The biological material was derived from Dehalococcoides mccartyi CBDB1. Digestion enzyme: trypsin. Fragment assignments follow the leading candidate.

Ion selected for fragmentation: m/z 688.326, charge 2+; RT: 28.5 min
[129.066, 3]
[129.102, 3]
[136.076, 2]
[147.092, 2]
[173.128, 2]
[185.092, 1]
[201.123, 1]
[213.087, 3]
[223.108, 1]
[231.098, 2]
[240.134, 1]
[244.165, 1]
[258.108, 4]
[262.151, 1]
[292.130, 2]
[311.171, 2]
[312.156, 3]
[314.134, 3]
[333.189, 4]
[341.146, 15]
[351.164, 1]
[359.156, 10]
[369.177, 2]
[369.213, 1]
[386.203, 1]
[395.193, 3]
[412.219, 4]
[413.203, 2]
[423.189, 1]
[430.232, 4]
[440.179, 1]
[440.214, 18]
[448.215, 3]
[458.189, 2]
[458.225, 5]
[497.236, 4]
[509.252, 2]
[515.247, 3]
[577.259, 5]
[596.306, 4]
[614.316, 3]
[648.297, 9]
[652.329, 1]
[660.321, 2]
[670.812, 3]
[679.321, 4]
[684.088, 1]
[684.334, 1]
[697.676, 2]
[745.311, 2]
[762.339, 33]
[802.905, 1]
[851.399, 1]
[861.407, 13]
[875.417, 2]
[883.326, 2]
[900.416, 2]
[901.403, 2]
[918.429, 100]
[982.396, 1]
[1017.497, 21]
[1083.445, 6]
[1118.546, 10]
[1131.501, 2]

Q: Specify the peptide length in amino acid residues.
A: The peptide is 14 residues long.

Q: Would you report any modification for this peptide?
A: No reportable modification.

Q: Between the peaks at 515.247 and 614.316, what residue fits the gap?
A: Between the peaks lies a gap of 99.069, matching valine (V), for which the residue mass is 99.068.

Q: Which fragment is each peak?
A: {"262.151": "y2+ +SR", "333.189": "y3+ +A", "448.215": "y4+ +D", "577.259": "y5+ +E", "648.297": "y6+ +A", "762.339": "y7+ +N", "861.407": "y8+ +V", "918.429": "y9+ +G", "1017.497": "y10+ +V", "509.252": "y10++", "1118.546": "y11+ +T", "129.066": "b2+ +GA", "258.108": "b3+ +E", "359.156": "b4+ +T", "458.225": "b5+ +V", "515.247": "b6+ +G", "614.316": "b7+ +V", "745.311": "y7-NH3+", "900.416": "y9-H2O+", "901.403": "y9-NH3+", "341.146": "b4-H2O+", "440.214": "b5-H2O+", "497.236": "b6-H2O+", "596.306": "b7-H2O+", "430.232": "a5+", "679.321": "precursor-H2O++", "173.128": "internal-TV-CO", "201.123": "internal-TV", "213.087": "internal-ET-H2O", "231.098": "internal-ET"}

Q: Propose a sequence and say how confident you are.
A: GAETVGVNAEDASR
Est. probability: 99%
Close rivals: none

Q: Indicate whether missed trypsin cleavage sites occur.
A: No site was missed.

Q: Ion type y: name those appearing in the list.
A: y2, y3, y4, y5, y6, y7, y8, y9, y10 and y11.

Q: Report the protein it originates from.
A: Citrate (Re)-synthase (cbdbA1708, P0DO96), residues 136 to 149.

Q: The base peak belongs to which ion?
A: Ion: y9+. m/z: 918.429. Corresponds to the last 9 residues (GVNAEDASR), charge 1+.